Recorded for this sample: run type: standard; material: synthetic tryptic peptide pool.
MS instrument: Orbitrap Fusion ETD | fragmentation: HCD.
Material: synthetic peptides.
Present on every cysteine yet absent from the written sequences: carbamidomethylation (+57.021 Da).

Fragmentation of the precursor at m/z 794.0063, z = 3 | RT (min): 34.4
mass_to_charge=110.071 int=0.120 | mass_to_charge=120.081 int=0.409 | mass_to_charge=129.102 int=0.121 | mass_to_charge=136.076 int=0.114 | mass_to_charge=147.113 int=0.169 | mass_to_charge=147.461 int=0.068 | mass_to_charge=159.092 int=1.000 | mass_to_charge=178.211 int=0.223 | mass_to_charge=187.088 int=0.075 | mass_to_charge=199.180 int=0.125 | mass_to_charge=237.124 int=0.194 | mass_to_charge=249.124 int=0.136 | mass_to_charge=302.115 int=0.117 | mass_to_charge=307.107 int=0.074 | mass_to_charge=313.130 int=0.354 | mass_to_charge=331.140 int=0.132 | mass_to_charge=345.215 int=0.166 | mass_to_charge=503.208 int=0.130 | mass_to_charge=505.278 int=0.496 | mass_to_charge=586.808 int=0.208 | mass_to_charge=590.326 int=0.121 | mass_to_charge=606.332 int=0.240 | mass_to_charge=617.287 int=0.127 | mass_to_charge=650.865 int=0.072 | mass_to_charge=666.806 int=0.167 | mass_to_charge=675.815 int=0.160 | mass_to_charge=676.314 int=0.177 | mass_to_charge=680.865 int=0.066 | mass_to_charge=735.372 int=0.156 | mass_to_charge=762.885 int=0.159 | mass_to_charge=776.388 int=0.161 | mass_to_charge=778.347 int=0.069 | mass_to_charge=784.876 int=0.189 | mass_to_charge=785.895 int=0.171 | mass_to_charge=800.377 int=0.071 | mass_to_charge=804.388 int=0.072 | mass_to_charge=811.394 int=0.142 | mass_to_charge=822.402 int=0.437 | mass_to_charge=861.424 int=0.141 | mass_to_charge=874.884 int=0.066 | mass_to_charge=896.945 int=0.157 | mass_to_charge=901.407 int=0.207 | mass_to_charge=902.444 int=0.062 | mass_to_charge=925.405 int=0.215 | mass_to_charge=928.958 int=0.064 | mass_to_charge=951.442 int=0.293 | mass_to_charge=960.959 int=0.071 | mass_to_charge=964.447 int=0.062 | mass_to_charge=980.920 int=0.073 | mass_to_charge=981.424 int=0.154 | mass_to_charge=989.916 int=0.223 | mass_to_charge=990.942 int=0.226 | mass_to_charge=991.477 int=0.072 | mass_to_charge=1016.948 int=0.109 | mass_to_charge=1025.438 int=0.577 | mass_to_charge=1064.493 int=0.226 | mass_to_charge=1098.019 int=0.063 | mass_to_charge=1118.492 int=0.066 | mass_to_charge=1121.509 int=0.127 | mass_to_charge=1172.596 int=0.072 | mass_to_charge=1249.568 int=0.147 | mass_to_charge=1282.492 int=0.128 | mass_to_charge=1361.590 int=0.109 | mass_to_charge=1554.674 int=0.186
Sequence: GSWAETGHPDDEFESETPNFK
P(correct): 99%
Modified residues: none; Elemental formula: C104H142N26O39; Share of listed intensity explained: 52%; Bond coverage: 13 of 20; Observed mass: 2378.997 Da; Termini: one end was not made by the enzyme
Labelled peaks:
147.113	y1
505.278	y4
606.332	y5
735.372	y6
822.402	y7
951.442	y8
1554.674	y13
874.884	y15^2
925.405	y16^2
989.916	y17^2
1025.438	y18^2
1118.492	y19^2
331.140	b3
1282.492	b12
129.102	y1-H2O
804.388	y7-H2O
980.920	y17-H2O^2
981.424	y17-NH3^2
1016.948	y18-NH3^2
313.130	b3-H2O
110.071	H immonium
120.081	F immonium
159.092	W immonium